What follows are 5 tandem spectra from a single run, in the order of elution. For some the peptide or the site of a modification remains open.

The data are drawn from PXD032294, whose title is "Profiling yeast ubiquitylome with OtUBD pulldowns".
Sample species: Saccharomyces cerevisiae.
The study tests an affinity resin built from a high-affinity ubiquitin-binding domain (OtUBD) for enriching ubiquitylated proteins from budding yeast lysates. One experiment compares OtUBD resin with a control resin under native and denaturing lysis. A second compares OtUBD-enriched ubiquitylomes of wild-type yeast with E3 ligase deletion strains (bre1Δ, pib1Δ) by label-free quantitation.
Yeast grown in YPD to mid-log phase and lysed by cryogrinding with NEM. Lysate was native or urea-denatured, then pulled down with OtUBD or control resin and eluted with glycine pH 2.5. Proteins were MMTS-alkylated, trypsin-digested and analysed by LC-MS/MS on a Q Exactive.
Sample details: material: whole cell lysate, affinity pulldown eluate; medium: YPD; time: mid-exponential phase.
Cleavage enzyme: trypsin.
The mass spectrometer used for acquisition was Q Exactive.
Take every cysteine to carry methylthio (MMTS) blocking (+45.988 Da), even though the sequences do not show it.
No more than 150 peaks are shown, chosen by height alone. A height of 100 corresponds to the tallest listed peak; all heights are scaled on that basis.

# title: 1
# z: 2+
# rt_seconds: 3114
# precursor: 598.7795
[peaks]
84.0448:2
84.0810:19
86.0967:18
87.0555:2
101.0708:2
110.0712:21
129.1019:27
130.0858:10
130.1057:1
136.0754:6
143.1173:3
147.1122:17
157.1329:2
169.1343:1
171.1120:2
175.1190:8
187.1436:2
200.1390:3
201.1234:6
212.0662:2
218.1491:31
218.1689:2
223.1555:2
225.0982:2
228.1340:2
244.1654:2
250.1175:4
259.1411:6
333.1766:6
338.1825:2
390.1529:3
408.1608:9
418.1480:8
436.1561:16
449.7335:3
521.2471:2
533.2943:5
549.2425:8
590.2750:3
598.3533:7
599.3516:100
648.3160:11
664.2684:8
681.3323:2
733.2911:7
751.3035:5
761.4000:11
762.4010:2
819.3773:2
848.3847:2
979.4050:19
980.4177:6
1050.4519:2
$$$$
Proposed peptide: N[Ammonia-loss]NSHLDSIDAK
Reliability: 35%
Other possibilities: NN[Ammonia-loss]SHLDSIDAK (35%)
Positional isomers that this scan does not fully resolve.
Ions assigned, assuming the first: K-NH3 immonium (84.0810); L/I immonium (86.0967); N immonium (87.0555); H immonium (110.0712); y1-H2O (129.1019); y1-NH3 (130.0858); y1-H2O isotope (130.1057); y1 (147.1122); y2-H2O (200.1390); y2-NH3 (201.1234); b2 (212.0662); y2 (218.1491); int. SH (225.0982); y3 (333.1766); int. SHL (338.1825); a4 (408.1608); b4-H2O (418.1480); b4 (436.1561); y8++ (449.7335); a5 (521.2471); y5 (533.2943); b5 (549.2425); precursor-NH3++ (590.2750); y6 (648.3160); b6 (664.2684); b7-H2O (733.2911); b7 (751.3035); y7 (761.4000); y7 isotope (762.4010); b9 (979.4050); b10 (1050.4519)

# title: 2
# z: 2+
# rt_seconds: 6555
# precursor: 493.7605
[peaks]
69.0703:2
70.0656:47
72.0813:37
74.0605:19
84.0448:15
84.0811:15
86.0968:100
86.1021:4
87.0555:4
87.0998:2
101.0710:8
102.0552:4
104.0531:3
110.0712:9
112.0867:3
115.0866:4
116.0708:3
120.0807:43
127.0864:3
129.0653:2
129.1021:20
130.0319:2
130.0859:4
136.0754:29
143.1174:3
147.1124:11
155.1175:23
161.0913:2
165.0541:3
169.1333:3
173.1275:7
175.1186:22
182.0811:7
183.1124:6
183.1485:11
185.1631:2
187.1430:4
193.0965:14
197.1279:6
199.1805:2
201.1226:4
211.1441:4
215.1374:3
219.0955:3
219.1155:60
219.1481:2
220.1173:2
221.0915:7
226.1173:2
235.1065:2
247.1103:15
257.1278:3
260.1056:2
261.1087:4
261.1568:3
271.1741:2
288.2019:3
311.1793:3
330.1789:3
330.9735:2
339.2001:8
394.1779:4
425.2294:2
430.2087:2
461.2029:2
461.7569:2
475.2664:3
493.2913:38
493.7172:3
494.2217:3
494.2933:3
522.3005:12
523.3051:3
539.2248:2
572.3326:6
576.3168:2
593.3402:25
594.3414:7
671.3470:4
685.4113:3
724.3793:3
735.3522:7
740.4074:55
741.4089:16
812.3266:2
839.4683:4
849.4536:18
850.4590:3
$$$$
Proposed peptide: M[Oxidation]VFASFIR
Reliability: 99%
Modified residues: oxidation on M1
Peptide ends: one end was not made by the enzyme
Ions assigned: V immonium (72.0813); L/I immonium (86.0968); L/I immonium isotope (87.0998); M immonium (104.0531); R-NH3 immonium (112.0867); F immonium (120.0807); y1 (175.1186); b2-CH4SO (183.1124); a2 (219.1155); a2 isotope (220.1173); int. SF (235.1065); b2 (247.1103); int. FI (261.1568); y2-NH3 (271.1741); y2 (288.2019); b3-CH4SO (330.1789); b3 (394.1779); precursor-CH4SO++ (461.7569); y4 (522.3005); y4 isotope (523.3051); y5-NH3 (576.3168); y5 (593.3402); y5 isotope (594.3414); y6 (740.4074); y6 isotope (741.4089); y7 (839.4683)

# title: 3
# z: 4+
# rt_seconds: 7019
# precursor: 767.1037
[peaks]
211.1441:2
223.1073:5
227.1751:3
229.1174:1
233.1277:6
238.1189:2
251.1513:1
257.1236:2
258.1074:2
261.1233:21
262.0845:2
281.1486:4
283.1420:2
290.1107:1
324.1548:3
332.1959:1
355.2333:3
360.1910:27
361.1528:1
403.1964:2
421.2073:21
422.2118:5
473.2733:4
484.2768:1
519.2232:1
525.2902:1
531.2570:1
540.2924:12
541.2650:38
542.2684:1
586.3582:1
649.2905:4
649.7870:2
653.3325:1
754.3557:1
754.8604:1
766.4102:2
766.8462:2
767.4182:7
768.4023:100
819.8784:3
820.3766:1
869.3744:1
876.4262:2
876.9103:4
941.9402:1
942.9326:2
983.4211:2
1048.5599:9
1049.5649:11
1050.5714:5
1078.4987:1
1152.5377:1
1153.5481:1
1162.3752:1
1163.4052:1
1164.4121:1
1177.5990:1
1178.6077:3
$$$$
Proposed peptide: KSGSNEEHKDGQPLMLMNSAM[Oxidation]NVQPTGF via the M+2 peak
Reliability: 35%
Other possibilities: KSGSNEEHKDGQPLMLMN[Deamidated]SAM[Oxidation]NVQPTGF via the M+1 peak (30%); KSGSNEEHKDGQPLMLMNSAM[Oxidation]N[Deamidated]VQPTGF via the M+1 peak (15%)
The 1 Da shift has two readings: isotope or deamidation.
Ions assigned, assuming the first: y2 (223.1073); int. GQP (283.1420); y3 (324.1548); b4 (360.1910); int. M[Oxidation]NV (361.1528); y4-H2O (403.1964); y4 (421.2073); y4 isotope (422.2118); y5-H2O (531.2570); b12++ (649.2905); b12++ isotope (649.7870); b14++ (754.3557); b14++ isotope (754.8604); b15++ (819.8784); b15++ isotope (820.3766); b8 (869.3744); b16++ (876.4262); b17++ (941.9402)

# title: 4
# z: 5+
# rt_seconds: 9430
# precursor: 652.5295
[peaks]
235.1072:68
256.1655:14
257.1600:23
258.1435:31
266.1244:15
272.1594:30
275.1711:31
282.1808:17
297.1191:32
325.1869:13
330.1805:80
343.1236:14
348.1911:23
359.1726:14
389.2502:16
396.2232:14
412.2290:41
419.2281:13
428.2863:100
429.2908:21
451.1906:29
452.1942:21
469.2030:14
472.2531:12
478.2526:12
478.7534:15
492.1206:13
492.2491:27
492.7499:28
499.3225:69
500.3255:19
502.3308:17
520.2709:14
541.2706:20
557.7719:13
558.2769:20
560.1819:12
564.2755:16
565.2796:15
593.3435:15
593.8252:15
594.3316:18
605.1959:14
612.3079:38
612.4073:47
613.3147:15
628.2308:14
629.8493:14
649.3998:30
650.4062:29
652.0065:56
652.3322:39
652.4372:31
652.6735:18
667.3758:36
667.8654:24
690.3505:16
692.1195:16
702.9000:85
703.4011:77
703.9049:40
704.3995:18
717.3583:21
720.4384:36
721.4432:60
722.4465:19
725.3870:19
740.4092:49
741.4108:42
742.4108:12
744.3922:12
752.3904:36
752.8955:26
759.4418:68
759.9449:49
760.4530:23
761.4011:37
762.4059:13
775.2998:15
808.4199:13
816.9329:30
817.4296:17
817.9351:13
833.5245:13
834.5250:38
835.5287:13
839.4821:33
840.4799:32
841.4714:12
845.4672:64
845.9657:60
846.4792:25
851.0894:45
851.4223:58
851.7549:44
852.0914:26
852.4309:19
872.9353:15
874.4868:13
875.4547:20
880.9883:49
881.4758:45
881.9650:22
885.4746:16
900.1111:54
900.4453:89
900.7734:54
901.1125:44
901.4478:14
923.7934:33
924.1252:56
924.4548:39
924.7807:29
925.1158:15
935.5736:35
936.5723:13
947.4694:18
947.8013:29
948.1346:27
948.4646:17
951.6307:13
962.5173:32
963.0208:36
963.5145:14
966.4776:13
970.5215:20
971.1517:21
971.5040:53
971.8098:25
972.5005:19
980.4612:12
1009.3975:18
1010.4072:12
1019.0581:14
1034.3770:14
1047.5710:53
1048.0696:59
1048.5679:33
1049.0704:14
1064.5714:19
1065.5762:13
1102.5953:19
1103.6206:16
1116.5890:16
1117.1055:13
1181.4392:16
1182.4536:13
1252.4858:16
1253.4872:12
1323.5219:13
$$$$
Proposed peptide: FSIAAAFGNCHGLYAGDIALRPEILAEHQK
Reliability: 99%
Modified residues: only the fixed ones
Peptide ends: one end was not made by the enzyme
Ions assigned: b2 (235.1072); int. IAA (256.1655); y2-H2O (257.1600); y2-NH3 (258.1435); int. SIA (272.1594); y2 (275.1711); b3-H2O (330.1805); b3 (348.1911); y3 (412.2290); b4 (419.2281); b5-H2O (472.2531); y4 (541.2706); y5 (612.3079); y5 isotope (613.3147); y11++ (667.3758); y12++ (702.9000); y12++ isotope (703.4011); y12++ 2nd isotope (703.9049); y6 (725.3870); y13++ (759.4418); y13++ isotope (759.9449); y13++ 2nd isotope (760.4530); y15++ (845.4672); y15++ isotope (845.9657); y23+++ (851.0894); y23+++ isotope (851.4223); y23+++ 2nd isotope (851.7549); y23+++ 3rd isotope (852.0914); y16++ (880.9883); y24+++ (900.1111); y24+++ isotope (900.4453); y24+++ 2nd isotope (900.7734); y24+++ 3rd isotope (901.1125); y25+++ (923.7934); y25+++ isotope (924.1252); y25+++ 2nd isotope (924.4548); y26+++ (947.4694); y26+++ isotope (947.8013); y26+++ 2nd isotope (948.1346); y26+++ 3rd isotope (948.4646); y17++ (962.5173); y17++ isotope (963.0208); y17++ 2nd isotope (963.5145); y27+++ (971.1517); y18++ (1019.0581); y19++ (1047.5710); y19++ isotope (1048.0696); y19++ 2nd isotope (1048.5679); y19++ 3rd isotope (1049.0704); y9 (1064.5714); y9 isotope (1065.5762)

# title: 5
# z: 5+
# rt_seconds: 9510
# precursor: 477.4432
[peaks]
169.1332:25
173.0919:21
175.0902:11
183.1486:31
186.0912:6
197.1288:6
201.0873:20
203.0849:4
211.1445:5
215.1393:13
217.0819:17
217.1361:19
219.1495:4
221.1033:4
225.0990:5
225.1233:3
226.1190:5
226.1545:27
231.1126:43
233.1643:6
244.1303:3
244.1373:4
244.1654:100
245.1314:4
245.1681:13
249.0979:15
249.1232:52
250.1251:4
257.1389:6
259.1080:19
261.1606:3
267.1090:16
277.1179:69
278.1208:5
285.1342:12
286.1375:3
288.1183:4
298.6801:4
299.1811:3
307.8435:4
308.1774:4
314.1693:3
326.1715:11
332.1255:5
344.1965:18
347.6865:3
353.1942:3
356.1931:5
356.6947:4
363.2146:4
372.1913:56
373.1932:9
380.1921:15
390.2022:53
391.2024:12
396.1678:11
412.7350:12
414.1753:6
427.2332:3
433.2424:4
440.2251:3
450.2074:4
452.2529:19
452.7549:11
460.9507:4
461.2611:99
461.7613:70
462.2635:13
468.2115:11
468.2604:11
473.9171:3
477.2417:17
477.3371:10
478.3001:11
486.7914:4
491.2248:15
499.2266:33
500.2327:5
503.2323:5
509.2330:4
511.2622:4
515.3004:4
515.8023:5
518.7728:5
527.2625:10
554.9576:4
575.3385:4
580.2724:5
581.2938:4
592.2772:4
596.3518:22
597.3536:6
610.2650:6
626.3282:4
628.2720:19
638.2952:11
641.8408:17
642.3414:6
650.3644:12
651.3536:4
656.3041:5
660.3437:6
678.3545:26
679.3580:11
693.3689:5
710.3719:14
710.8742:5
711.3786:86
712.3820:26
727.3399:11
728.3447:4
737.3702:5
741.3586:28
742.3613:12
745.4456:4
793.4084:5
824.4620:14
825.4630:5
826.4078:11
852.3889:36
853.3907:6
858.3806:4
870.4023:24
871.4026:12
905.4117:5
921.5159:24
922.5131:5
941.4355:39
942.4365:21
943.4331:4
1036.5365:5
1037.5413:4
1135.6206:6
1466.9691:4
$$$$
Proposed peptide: EFLMAEIEHFVDPLDKSHPK via the M+1 peak
Reliability: 99%
Modified residues: none
Ions assigned: int. AE-CO (173.0919); int. MA-CO (175.0902); int. PL-CO (183.1486); int. AE (201.0873); int. MA (203.0849); int. PL (211.1445); int. LM-CO (217.1361); int. SH (225.0990); y4-NH3++ (226.1190); y2-H2O (226.1545); int. FL-CO (233.1643); int. DK (244.1303); y2 (244.1654); int. LM (245.1314); y2 isotope (245.1681); int. EH-H2O (249.0979); a2 (249.1232); a2 isotope (250.1251); int. HF-CO (257.1389); b2-H2O (259.1080); int. FL (261.1606); int. EH (267.1090); b2 (277.1179); b2 isotope (278.1208); int. HF (285.1342); int. HF isotope (286.1375); y5++ (298.6801); y5++ isotope (299.1811); y8+++ (307.8435); y8+++ isotope (308.1774); int. AEI (314.1693); int. DPL (326.1715); int. MAE (332.1255); int. KSH (353.1942); y6++ (356.1931); y6++ isotope (356.6947); y3-H2O (363.2146); b3-H2O (372.1913); b3-H2O isotope (373.1932); int. IEH (380.1921); b3 (390.2022); b3 isotope (391.2024); int. EHF-H2O (396.1678); y7++ (412.7350); int. EHF (414.1753); y8-H2O++ (452.2529); y8-H2O++ isotope (452.7549); y8++ (461.2611); y8++ isotope (461.7613); y8++ 2nd isotope (462.2635); y4 (468.2604); y12+++ (473.9171); precursor^5 (477.2417); int. HFVD (499.2266); int. HFVD isotope (500.2327); b4-H2O (503.2323); int. EIEH (509.2330); y9++ (518.7728); int. IEHF (527.2625); b5 (592.2772); y5 (596.3518); y5 isotope (597.3536); y11++ (641.8408); y11++ isotope (642.3414); int. PLDKSH (678.3545); int. PLDKSH isotope (679.3580); y6-H2O (693.3689); y12++ (710.3719); y12++ isotope (710.8742); y6 (711.3786); y6 isotope (712.3820); y7 (824.4620); y7 isotope (825.4630); y8 (921.5159); y8 isotope (922.5131); y9 (1036.5365); y9 isotope (1037.5413); y10 (1135.6206)